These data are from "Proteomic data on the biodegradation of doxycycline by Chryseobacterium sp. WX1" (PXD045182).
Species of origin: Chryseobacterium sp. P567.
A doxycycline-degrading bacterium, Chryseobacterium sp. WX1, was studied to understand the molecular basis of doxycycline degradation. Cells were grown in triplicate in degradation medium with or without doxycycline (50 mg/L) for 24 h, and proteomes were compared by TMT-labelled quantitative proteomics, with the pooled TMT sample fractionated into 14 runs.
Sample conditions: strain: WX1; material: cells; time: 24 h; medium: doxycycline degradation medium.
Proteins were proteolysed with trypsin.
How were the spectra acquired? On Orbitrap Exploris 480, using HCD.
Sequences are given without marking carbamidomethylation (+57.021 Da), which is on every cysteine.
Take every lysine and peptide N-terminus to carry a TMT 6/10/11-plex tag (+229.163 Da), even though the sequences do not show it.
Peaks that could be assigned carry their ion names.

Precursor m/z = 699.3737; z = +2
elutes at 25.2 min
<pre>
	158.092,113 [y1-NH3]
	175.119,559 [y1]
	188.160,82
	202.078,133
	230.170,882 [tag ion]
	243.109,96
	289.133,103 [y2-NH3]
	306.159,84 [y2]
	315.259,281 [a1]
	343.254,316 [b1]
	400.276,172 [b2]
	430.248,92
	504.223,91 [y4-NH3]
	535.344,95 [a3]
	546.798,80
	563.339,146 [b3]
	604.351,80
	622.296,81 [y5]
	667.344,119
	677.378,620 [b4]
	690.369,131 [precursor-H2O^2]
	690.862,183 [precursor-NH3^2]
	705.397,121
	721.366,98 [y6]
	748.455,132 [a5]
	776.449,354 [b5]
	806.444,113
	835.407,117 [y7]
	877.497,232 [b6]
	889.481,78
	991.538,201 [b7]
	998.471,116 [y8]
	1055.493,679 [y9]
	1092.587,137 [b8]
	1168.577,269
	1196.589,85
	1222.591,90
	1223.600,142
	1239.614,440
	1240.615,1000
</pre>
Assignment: LGYNVTNTMR (high, 99%)
Modified residues: only the fixed ones; Molecular formula: C57[13C]4H101N16[15N]O18S; Monoisotopic mass: 1396.7336 Da; Bonds covered: 9 of 9; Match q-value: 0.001